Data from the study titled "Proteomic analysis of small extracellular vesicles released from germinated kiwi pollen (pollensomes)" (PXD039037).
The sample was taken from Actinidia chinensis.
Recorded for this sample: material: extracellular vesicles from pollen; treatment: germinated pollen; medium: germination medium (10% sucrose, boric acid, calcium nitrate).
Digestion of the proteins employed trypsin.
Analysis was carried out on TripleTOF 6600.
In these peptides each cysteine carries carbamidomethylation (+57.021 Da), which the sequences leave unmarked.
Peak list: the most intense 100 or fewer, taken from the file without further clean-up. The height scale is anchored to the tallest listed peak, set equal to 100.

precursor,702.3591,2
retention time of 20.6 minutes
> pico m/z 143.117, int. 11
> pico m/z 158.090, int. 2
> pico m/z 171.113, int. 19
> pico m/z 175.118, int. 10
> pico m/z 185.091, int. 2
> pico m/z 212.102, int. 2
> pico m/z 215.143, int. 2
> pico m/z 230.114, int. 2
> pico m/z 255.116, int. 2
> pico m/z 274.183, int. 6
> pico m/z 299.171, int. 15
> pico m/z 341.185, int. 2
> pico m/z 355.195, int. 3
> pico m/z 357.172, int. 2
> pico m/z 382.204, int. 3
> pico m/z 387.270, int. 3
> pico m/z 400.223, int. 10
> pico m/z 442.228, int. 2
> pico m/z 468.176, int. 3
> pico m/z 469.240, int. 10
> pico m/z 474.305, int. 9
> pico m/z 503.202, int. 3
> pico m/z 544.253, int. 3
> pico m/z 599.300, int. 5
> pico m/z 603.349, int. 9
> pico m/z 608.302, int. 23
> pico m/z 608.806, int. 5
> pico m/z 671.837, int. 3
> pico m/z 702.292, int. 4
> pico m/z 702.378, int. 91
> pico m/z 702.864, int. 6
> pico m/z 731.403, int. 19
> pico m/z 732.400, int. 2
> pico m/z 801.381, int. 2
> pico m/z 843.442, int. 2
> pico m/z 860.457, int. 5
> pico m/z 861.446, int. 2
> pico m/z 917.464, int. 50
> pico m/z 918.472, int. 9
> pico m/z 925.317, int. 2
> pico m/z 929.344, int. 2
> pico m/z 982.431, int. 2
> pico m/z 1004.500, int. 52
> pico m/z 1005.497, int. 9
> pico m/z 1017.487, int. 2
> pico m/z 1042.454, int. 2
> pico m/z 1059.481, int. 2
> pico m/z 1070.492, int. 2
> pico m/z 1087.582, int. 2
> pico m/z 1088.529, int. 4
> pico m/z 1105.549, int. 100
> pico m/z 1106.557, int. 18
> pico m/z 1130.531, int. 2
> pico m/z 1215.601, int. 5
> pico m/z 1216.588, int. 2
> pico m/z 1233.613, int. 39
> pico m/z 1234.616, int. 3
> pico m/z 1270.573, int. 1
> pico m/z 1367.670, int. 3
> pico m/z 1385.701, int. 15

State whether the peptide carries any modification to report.
No, there is none to report.

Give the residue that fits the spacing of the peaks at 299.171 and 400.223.
A residue mass of 101.048, that of threonine (T), matches the observed gap of 101.052.

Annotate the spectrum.
143.117  a2
158.090  y1-17
171.113  b2
175.118  y1
212.102  internal QT-18
230.114  internal QT
274.183  y2
299.171  b3
382.204  b4-18
387.270  y3
400.223  b4
469.240  b5-18
474.305  y4
603.349  y5
608.302  y11-18^2
608.806  y11-18^2 13C
731.403  y6
732.400  y6 13C
801.381  b8
860.457  y7
917.464  y8
918.472  y8 13C
1004.500  y9
1005.497  y9 13C
1088.529  y10-17
1105.549  y10
1106.557  y10 13C
1130.531  b11
1215.601  y11-18
1216.588  y11-17
1233.613  y11
1234.616  y11 13C

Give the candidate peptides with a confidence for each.
AVQTSGEQESLVR (99%)

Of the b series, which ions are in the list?
b2, b3, b4, b8 and b11.